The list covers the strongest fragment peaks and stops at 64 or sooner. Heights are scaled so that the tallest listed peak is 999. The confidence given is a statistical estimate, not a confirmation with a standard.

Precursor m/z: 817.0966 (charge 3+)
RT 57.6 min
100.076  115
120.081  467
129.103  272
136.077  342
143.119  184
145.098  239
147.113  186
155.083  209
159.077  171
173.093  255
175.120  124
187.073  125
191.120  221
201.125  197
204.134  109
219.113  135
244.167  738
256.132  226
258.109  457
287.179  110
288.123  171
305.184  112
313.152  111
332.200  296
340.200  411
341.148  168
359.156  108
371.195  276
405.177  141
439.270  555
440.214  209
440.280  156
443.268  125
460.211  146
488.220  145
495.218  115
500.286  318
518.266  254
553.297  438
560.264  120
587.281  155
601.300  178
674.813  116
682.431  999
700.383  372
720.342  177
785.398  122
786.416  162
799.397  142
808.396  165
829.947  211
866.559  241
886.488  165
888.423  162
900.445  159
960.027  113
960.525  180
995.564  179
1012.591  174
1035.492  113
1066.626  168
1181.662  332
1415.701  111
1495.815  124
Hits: {"ATTGEAFLYNSIDAEAIPNKVPK": "99%"}
Molecular formula: C110H173N27O36; Monoisotopic mass: 2448.2537 Da; Error: +5.8 ppm; Cleavages seen: 12 of 22; Protein: Mitochondrial chaperone TCM62 (TCM62, P38228); Protein's organism: Saccharomyces cerevisiae; Neutral mass: 2448.268 Da
Peak identities:
147.113 → y1
244.167 → y2
682.431 → y6
866.559 → y8
1066.626 → y10
1181.662 → y11
1495.815 → y14
829.947 → y15++
886.488 → y16++
960.027 → y17++
173.093 → b2
460.211 → b5
129.103 → y1-H2O
155.083 → b2-H2O
256.132 → b3-H2O
313.152 → b4-H2O
145.098 → a2
258.109 → internal GEA
288.123 → internal TGE
332.200 → internal AFL
340.200 → internal PNK
359.156 → internal TGEA
405.177 → internal GEAF
439.270 → internal PNKV
120.081 → imm(F)
136.077 → imm(Y)
960.525 → y17++ M+1

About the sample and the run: Taxonomy: Saccharomyces cerevisiae. Conditions of this sample: material: mitochondria; genotype: fmp40 deletion; method: Orbitrap Exploris 480, DDA positive mode. Digestion: trypsin. Precursor fragmentation: HCD.